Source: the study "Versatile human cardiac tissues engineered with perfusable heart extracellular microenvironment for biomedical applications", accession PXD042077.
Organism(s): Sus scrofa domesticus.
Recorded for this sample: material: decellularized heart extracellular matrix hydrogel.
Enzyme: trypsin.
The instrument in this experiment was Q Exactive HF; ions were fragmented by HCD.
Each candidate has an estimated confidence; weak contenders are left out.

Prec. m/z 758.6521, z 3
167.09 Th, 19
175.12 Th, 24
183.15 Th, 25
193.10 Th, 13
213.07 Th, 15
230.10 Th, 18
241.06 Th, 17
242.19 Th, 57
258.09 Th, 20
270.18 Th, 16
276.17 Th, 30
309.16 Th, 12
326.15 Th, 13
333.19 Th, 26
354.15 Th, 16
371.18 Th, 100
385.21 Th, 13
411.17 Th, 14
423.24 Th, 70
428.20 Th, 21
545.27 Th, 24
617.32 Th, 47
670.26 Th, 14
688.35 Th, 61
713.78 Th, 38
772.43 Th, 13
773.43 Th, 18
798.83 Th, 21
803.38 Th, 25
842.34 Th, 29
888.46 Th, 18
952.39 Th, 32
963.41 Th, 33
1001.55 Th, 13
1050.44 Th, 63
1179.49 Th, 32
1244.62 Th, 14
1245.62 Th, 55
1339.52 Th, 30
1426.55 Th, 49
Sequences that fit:
1) C[+57.0215]PIGYSGLSC[+57.0215]ESC[+57.0215]DAH[+57.0215]FTR - 90%
Chemical formula: C93H140N28O33S3
Theoretical neutral mass: 2272.9300 Da
Error: +2.0 ppm
Backbone bonds with an ion: 16 of 18
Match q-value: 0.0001
Measured neutral mass: 2272.934 Da
Order not fixed by the main ion series: C1-P2, G7-L8
Fragment matches:
175.12	y1
230.10	a2
258.09	b2
276.17	y2
309.16	y4++
371.18	b3
423.24	y3
428.20	b4
617.32	y4
670.26	y10++
688.35	y5
713.78	y11++
798.83	y13++
803.38	y6
842.34	y14++
952.39	y16++
963.41	y7
1050.44	y8
1179.49	y9
1339.52	y10
1426.55	y11